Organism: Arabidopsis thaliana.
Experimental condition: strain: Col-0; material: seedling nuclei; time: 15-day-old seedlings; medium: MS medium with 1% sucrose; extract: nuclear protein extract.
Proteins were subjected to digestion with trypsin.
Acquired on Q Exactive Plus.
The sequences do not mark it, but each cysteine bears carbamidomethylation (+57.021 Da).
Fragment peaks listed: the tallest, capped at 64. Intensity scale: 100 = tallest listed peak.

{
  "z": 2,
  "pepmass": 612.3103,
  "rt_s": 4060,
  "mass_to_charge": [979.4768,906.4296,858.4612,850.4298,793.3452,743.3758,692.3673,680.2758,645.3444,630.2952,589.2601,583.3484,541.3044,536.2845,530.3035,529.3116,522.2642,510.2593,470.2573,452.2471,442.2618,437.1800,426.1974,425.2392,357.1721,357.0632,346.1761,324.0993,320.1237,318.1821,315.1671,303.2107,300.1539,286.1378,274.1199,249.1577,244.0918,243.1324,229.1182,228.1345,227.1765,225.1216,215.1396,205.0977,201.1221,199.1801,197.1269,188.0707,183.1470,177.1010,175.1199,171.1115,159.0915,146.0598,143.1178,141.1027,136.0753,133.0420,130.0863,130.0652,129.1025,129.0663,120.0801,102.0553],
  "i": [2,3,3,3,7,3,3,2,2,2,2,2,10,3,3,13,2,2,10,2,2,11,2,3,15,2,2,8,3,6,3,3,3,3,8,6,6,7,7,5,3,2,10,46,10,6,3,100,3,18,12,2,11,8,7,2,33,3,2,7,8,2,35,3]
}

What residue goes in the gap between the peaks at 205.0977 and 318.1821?
Here the gap is 113.0844, a match for leucine or isoleucine (L/I) with its residue mass of 113.0841.

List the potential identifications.
1. IGGEILCYIW [high, 99%]

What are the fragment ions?
- 205.0977: y(1)
- 318.1821: y(2)
- 171.1115: b(2)
- 228.1345: b(3)
- 357.1721: b(4)
- 470.2573: b(5)
- 583.3484: b(6)
- 743.3758: b(7)
- 906.4296: b(8)
- 452.2471: b(5)-H2O
- 143.1178: a(2)
- 244.0918: int(GGE)
- 300.1539: int(GEI)
- 102.0553: imm(E)
- 133.0420: imm(C(cam))
- 136.0753: imm(Y)
- 159.0915: imm(W)